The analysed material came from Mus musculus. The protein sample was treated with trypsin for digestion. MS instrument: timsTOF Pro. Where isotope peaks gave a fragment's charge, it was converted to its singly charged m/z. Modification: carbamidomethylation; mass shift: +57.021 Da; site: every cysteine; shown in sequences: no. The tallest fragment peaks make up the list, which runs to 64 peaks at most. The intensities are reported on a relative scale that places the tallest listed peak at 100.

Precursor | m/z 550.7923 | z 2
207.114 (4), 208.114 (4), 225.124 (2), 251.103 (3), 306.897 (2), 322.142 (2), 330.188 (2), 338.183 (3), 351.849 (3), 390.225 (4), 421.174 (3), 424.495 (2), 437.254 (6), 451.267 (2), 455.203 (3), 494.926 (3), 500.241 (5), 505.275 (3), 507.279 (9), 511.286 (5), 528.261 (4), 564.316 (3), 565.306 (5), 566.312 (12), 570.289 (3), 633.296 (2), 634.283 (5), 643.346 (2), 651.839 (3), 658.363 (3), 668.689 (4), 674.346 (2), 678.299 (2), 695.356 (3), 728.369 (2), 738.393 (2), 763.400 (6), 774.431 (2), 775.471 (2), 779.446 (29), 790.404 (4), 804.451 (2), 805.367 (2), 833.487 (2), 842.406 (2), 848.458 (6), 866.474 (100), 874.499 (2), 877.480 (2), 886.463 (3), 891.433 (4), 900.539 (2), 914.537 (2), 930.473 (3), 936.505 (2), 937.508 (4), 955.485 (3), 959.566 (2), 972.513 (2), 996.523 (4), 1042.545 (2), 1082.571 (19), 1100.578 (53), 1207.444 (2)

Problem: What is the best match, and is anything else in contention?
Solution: SFSK(hib)NLYR, fairly confident, 90%

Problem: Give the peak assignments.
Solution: 207.114 a2; 322.142 b3; 338.183 y2; 390.225 y5++; 451.267 y3; 507.279 y7++; 565.306 y4; 633.296 b5-NH3; 763.400 b6; 779.446 y5; 848.458 y6-H2O; 866.474 y6; 996.523 y7-NH3; 1100.578 p

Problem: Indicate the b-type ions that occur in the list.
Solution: b3 and b6.